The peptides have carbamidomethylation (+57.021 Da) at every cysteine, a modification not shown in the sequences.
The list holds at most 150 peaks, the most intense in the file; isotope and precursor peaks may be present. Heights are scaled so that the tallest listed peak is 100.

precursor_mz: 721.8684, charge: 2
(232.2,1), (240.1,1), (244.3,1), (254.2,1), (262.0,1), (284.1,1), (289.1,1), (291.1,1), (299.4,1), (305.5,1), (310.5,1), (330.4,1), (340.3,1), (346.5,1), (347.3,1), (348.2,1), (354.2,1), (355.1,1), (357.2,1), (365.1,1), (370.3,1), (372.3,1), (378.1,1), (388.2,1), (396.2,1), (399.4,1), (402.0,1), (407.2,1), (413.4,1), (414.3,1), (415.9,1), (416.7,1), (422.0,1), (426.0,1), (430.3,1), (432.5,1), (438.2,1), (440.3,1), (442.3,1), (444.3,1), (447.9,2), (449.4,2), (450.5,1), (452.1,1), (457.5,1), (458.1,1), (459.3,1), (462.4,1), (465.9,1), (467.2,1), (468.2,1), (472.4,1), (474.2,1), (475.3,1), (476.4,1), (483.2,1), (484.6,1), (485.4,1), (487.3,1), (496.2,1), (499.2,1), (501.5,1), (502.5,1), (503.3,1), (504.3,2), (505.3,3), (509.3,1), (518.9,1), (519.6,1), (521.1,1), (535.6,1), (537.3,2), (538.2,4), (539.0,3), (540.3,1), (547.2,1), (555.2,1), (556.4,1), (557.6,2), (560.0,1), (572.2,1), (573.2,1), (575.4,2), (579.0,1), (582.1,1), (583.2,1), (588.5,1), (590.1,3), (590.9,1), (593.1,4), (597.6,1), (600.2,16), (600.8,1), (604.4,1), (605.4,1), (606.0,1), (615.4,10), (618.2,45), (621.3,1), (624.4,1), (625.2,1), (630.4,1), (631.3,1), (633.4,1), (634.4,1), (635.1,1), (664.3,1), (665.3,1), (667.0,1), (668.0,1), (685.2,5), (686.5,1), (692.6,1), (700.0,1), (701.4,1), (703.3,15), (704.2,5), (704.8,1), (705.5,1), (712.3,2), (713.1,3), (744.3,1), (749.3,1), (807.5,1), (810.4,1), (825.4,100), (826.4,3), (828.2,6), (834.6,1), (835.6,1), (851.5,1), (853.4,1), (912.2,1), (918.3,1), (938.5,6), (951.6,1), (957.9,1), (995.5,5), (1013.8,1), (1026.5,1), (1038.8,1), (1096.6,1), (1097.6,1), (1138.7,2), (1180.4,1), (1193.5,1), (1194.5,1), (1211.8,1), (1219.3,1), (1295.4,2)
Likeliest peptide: CADTGIPLPNVSAK
Est. probability: 99%
Modified residues: only the fixed ones
Molecular formula: C61H103N17O21S
Theoretical neutral mass: 1441.7235 Da
Explained intensity: 59%
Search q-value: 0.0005
From protein: SKP1-like protein 20 (SKP20, Q651E8)
Residues: 42-55
Taxon: Oryza sativa
Observed mass: 1441.722 Da
Matched peaks: 615.4 is y6+, 825.4 is y8+, 938.5 is y9+, 995.5 is y10+, 447.9 is b4+, 505.3 is b5+, 618.2 is b6+, 828.2 is b8+, 600.2 is b6-H2O+, 590.1 is a6+, 826.4 is y8+ 13C

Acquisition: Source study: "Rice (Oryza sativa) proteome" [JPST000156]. Species sampled: Oryza sativa. Sample conditions: material: undifferentiated cultured cells; extract: tryptic digest; fraction: SCX fraction 1. Proteins were digested with trypsin. For these measurements the instrument was LTQ Orbitrap. The fragment scans are low resolution (about ±0.5 m/z).